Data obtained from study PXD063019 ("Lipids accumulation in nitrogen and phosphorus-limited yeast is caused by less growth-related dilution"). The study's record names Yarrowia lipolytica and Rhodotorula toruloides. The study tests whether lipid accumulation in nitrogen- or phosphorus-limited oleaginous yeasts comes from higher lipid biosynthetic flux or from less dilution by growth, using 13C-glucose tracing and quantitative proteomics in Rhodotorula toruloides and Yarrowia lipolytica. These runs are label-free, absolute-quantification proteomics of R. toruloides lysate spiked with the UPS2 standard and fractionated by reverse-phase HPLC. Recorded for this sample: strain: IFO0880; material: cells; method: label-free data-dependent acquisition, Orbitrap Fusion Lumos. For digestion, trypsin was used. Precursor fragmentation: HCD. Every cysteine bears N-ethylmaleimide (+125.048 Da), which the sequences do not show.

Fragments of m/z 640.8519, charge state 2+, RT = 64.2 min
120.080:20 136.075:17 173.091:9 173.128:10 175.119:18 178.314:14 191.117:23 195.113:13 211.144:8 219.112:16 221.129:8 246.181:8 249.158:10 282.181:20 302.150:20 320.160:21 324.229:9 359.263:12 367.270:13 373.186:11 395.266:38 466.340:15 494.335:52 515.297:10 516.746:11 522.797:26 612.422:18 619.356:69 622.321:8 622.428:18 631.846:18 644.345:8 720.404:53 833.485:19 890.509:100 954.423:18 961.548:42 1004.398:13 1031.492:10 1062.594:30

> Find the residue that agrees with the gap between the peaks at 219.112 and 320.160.
The residue matching the gap of 101.048 is threonine (T), residue mass 101.048.

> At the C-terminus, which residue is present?
The residue is arginine (R).

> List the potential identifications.
* AFTAGLTPAYLR | almost certain

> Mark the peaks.
890.509 (y8) | 619.356 (y5) | 720.404 (y6) | 961.548 (y9) | 1062.594 (y10) | 522.797 (y10-H2O(2+)) | 191.117 (a2) | 320.160 (b3) | 120.080 (Imm-F) | 302.150 (b3-H2O) | 833.485 (y7) | 175.119 (y1) | 631.846 (parent-H2O(2+)) | 136.075 (Imm-Y) | 219.112 (b2) | 373.186 (b4-H2O) | 173.091 (int TA) | 644.345 (b7-H2O)

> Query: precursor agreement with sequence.
The error is -2.5 ppm, given a calculated m/z of 640.8535.

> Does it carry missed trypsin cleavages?
No.